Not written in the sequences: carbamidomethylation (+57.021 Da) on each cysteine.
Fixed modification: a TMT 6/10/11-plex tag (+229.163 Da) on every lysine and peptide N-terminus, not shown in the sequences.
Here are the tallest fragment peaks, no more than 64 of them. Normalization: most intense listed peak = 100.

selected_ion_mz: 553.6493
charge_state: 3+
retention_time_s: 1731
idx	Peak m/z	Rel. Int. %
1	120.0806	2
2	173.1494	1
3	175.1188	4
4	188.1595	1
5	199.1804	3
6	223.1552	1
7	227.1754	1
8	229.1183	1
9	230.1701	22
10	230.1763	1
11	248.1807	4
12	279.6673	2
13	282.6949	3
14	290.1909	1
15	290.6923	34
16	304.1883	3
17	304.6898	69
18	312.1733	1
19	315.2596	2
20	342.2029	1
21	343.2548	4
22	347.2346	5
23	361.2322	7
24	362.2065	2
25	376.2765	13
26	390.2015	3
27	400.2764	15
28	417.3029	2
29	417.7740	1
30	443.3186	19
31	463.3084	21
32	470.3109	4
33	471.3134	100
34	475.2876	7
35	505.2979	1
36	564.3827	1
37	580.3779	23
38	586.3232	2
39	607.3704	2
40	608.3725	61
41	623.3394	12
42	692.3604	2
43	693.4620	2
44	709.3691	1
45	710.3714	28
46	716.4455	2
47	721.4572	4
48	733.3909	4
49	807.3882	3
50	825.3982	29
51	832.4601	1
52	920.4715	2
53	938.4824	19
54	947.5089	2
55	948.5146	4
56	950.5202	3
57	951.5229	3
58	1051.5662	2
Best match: LGAHILDSCSK (confidence 99%)
Modified residues: only the fixed ones
Chemical formula: C66[13C]8H125N17[15N]2O21S
Precursor error: +2.0 ppm
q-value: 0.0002
From protein: Metabotropic glutamate receptor 2 (Grm2, P31421)
Observed mass: 1657.926 Da
Stretches of unproven order: none
Labelled peaks:
- y1, 376.2765
- y2, 463.3084
- y3, 623.3394
- y3++, 312.1733
- y4, 710.3714
- y5, 825.3982
- y6, 938.4824
- y7, 1051.5662
- b1, 343.2548
- b2, 400.2764
- b3, 471.3134
- b4, 608.3725
- b4++, 304.6898
- b5, 721.4572
- b5++, 361.2322
- b6++, 417.7740
- b7++, 475.2876
- y2-H2O++, 223.1552
- y4-H2O, 692.3604
- y5-H2O, 807.3882
- y6-H2O, 920.4715
- a1, 315.2596
- a3, 443.3186
- a4, 580.3779
- a5, 693.4620
- int(IL-CO), 199.1804
- int(IL), 227.1754
- int(LD), 229.1183
- int(ILD), 342.2029
- intact tag, 230.1701

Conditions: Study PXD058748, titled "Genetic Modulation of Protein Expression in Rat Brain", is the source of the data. In terms of species, the sample is from Rattus norvegicus. The sample: material: whole brain. Enzymatic digestion was performed using trypsin. Tandem mass spectra were obtained on Orbitrap Fusion by means of HCD fragmentation.